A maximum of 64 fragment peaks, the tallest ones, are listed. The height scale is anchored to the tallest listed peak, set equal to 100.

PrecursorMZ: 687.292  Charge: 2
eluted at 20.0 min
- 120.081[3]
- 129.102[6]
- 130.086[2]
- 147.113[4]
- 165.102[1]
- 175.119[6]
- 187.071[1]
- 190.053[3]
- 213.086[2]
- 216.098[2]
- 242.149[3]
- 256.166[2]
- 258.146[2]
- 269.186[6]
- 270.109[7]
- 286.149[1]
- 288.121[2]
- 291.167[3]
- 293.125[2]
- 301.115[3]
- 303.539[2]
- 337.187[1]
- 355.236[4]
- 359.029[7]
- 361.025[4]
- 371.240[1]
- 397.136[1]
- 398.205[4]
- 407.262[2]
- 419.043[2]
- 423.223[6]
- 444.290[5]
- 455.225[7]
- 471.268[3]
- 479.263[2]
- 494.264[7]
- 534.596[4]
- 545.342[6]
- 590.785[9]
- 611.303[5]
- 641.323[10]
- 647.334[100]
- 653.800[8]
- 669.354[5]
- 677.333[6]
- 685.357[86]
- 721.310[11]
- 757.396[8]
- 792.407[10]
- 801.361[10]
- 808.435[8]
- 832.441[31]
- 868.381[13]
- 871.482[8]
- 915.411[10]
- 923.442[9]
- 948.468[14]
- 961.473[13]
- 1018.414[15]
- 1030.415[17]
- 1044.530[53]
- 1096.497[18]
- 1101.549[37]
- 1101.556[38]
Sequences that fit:
- TNQDNC[Carbamidomethyl]FAFEK [90%]
PTMs: carbamidomethylation on C6
Calculated mass: 1372.5718 Da
Matched intensity: 12%
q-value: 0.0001
Protein match: PPM-type phosphatase domain-containing protein (CHLRE_01g030200v5, A8HQG8)
Observed mass: 1372.569 Da
Residues the ladder does not order: T1-N2, F9-E10
Explained peaks: immonium F (120.081) | y1-H2O (129.102) | y1-NH3 (130.086) | y1 (147.113) | b2 (216.098) | y2-H2O (258.146) | y3 (423.223) | y4 (494.264) | y5 (641.323) | y6 (801.361) | y7 (915.411) | y8 (1030.415)

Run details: Derived from Chlamydomonas reinhardtii. Sample details: material: cells, membrane-enriched pellet; treatment: control (UV-B blocked); time: 16 h; medium: High Salt Medium. The enzyme used for digestion was trypsin. MS used: Q Exactive HF.